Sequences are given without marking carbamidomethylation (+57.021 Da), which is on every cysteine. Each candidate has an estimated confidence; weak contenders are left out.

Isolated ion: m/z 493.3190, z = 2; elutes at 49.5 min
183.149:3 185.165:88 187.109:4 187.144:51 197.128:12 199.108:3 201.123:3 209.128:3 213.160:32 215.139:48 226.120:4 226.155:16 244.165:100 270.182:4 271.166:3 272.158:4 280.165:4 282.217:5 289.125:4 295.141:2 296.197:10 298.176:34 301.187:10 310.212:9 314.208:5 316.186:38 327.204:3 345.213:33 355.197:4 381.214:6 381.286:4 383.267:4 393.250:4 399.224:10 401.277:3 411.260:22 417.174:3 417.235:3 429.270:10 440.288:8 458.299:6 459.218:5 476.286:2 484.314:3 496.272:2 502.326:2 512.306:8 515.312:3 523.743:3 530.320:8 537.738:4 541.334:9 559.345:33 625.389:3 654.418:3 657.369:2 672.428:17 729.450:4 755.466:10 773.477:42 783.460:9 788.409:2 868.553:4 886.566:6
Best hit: LVTAVILEK (prob. 0.85) / none of these (prob. 0.15)
Modified residues: none
Formula: C46H84N10O13
Calculated monoisotopic mass: 984.6219 Da
Intensity explained: 26%
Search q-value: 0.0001
Residues whose order the peaks leave open: L1-V2, A4-V5, I6-K9
Interpreted peaks:
502.33  y4
672.43  y6
773.48  y7
213.16  b2
314.21  b3
484.31  b5
654.42  y6-H2O
755.47  y7-H2O
296.20  b3-H2O
185.17  a2

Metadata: Enzyme used for proteolysis: trypsin. MS/MS on Q Exactive, fragmentation by HCD.